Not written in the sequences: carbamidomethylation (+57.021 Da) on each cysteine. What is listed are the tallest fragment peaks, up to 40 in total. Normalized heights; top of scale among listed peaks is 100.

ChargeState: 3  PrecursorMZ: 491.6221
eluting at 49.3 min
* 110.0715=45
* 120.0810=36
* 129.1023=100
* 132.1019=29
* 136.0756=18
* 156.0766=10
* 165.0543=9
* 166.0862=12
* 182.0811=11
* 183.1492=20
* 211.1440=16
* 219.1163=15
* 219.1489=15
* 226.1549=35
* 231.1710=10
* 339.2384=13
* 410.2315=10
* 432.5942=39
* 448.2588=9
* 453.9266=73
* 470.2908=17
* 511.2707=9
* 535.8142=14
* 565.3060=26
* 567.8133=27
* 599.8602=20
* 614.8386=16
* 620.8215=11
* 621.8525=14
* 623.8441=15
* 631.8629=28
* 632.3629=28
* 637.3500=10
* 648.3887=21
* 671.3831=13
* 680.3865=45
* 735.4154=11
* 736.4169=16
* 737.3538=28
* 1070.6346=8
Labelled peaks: y1 +L at 132.1019; y2 +V at 231.1710; y8 2+ at 511.2707; y9 2+ +I at 567.8133; y10 2+ +K at 631.8629; y11 2+ +P at 680.3865; y11 3+ at 453.9266; b2 +LP at 211.1440; b3 +K at 339.2384; b10 2+ at 621.8525; b11 2+ +V at 671.3831; y9-CH4SO 2+ at 535.8142; y10-CH4SO 2+ at 599.8602; y11-CH4SO 2+ at 648.3887; a2 at 183.1492; prec-CH4SO 3+ at 470.2908; y10 2+ isotope at 632.3629
Rank 1: LPKIETM(ox)REKVL
Estimated probability: 99%
Molecular formula: C65H117N17O19S
Calculated monoisotopic mass: 1471.8432 Da
Precursor error: +0.8 ppm
Explained intensity: 44%
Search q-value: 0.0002
Protein's organism: Bos taurus

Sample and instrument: Sample origin: Homo sapiens. Experimental condition: material: prefrontal cortex, sarkosyl-insoluble filament extract; clinical group: FTLD-TDP type C; extract: sarkosyl-insoluble, chymotrypsin digest; fraction: 4. The peptides come from proteins digested with chymotrypsin. Mass spectrometer: Q Exactive Plus. Fragmentation method: HCD.